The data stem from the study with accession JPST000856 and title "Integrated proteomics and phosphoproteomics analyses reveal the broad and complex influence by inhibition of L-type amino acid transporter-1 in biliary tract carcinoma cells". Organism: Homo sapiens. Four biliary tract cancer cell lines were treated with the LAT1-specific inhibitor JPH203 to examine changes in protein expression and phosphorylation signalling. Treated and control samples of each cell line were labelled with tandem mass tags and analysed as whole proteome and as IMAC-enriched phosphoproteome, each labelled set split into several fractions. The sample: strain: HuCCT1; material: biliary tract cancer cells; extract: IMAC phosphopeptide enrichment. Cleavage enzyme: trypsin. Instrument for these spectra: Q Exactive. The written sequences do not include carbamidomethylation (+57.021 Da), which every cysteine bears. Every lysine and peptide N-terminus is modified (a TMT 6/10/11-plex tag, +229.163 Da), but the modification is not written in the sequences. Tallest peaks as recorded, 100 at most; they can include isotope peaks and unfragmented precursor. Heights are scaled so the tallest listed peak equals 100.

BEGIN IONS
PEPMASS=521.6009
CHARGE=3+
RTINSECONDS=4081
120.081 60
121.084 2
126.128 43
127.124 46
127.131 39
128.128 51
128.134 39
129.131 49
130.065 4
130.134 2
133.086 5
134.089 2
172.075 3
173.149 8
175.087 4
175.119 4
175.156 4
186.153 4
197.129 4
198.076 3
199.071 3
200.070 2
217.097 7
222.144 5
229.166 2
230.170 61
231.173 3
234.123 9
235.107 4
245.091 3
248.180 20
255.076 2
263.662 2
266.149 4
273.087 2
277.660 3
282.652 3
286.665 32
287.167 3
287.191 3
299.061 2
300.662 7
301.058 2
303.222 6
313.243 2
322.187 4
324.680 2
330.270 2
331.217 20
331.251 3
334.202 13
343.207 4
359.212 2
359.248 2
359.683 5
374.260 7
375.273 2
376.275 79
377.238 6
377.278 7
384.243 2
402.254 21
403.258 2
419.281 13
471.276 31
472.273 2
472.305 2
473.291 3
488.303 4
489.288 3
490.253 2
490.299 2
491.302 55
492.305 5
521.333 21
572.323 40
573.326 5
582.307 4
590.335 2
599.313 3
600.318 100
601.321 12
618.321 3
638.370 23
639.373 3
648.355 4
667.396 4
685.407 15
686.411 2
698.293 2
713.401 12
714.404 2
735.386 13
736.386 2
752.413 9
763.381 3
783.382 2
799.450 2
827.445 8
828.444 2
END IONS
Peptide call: TAS[Phospho]EINFDK 99%
Mods: phosphorylation on S3; Calculated mass: 1561.7795 Da; Precursor error: +0.9 ppm; Share of listed intensity explained: 71%; Backbone bonds with an ion: 7 of 8; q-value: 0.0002; Protein match: Mitogen-activated protein kinase kinase kinase kinase 5 (MAP4K5, Q9Y4K4)
Peak annotations: 120.081 -> immonium F, 121.084 -> immonium F isotope, 126.128 -> reporter ion, 127.124 -> reporter ion, 127.131 -> reporter ion, 128.128 -> reporter ion, 128.134 -> reporter ion, 129.131 -> reporter ion, 130.134 -> reporter ion, 230.170 -> intact tag, 231.173 -> intact tag isotope, 303.222 -> a(1), 331.217 -> b(1), 359.248 -> y(1)-NH3, 374.260 -> a(2), 376.275 -> y(1), 377.278 -> y(1) isotope, 384.243 -> b(2)-H2O, 402.254 -> b(2), 403.258 -> b(2) isotope, 471.276 -> b(3)-H3PO4, 473.291 -> y(2)-H2O, 491.302 -> y(2), 492.305 -> y(2) isotope, 600.318 -> b(4)-H3PO4, 601.321 -> b(4)-H3PO4 isotope, 638.370 -> y(3), 639.373 -> y(3) isotope, 698.293 -> b(4), 713.401 -> b(5)-H3PO4, 714.404 -> b(5)-H3PO4 isotope, 735.386 -> y(4)-NH3, 736.386 -> y(4)-NH3 isotope, 752.413 -> y(4), 827.445 -> b(6)-H3PO4, 828.444 -> b(6)-H3PO4 isotope